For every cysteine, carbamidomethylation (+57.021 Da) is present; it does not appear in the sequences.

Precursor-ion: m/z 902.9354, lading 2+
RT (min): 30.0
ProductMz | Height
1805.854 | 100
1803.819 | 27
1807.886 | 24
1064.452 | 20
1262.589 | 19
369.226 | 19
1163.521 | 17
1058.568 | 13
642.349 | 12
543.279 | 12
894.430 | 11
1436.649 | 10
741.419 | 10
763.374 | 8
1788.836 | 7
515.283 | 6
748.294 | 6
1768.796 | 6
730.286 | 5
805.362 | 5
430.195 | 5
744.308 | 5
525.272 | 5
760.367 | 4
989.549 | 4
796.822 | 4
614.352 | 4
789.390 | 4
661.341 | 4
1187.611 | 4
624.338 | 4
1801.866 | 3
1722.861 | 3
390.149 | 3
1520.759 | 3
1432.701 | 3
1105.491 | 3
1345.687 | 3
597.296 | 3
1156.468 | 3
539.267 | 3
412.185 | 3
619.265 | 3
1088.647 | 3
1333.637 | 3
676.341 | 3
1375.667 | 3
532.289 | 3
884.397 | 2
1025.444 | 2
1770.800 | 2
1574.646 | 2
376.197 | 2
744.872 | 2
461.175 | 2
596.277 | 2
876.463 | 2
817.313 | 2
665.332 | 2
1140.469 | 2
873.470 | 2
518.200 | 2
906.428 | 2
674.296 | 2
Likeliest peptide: DGLSGIVVCDQEYPPR, secure
Modifications: only the fixed ones; Precursor mass error: +5.6 ppm; Bonds covered: 9 of 15
Fragment ions: 369.226 [y3 +PPR], 532.289 [y4 +Y], 789.390 [y6 +QE], 1064.452 [y8 +CD], 1163.521 [y9 +V], 1262.589 [y10 +V], 1375.667 [y11 +I], 1432.701 [y12 +G], 760.367 [y13^2 +S], 430.195 [b5], 543.279 [b6 +I], 642.349 [b7 +V], 741.419 [b8 +V], 1436.649 [b13], 412.185 [b5-H2O], 525.272 [b6-H2O], 624.338 [b7-H2O], 515.283 [a6], 614.352 [a7]

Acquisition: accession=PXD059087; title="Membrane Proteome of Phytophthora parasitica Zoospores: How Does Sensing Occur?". The sample material stems from Phytophthora nicotianae. The sample: material: zoospore flagella membrane fraction; time: zoospore stage; medium: V8 liquid medium, then 2% water agar for 7 days, zoospores released in water; extract: membrane-enriched (Mem-PER), SDS-PAGE gel band in-gel tryptic digest. Proteolysis: trypsin. Measurements were performed with timsTOF Pro as the instrument.